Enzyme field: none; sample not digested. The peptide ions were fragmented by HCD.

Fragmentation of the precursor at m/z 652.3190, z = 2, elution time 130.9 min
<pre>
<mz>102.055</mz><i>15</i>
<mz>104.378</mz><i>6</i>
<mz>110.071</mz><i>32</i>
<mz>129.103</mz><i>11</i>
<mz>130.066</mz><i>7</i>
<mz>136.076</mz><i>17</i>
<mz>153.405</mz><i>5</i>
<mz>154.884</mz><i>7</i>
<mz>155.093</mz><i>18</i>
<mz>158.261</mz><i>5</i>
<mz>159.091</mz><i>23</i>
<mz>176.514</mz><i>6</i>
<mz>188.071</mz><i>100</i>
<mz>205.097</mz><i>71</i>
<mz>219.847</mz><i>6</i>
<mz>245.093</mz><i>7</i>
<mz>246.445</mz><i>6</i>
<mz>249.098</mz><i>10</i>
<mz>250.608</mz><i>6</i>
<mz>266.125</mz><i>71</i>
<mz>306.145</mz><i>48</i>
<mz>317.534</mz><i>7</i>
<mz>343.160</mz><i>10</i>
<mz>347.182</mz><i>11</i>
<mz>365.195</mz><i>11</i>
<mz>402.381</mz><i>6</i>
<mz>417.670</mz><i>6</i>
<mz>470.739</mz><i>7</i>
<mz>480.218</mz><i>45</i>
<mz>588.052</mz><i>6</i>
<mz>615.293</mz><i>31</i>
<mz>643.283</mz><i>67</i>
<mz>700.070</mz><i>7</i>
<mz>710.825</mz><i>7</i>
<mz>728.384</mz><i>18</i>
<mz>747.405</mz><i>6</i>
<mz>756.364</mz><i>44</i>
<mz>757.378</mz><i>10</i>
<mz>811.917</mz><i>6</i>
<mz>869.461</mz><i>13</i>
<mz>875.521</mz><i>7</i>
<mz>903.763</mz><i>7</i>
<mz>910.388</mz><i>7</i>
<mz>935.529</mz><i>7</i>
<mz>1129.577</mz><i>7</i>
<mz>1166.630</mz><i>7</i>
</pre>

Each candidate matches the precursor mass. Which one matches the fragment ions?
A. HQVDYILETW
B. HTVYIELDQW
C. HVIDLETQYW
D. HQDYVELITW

Answer: A

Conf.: 99%
Explained peaks: 102.06 is immonium E, 110.07 is immonium H, 136.08 is immonium Y, 159.09 is immonium W, 205.10 is y1, 249.10 is b2-17, 266.13 is b2, 306.15 is y2, 343.16 is internal QVD, 347.18 is b3-18, 365.20 is b3, 480.22 is b4, 615.29 is a5, 643.28 is b5, 756.36 is b6, 869.46 is b7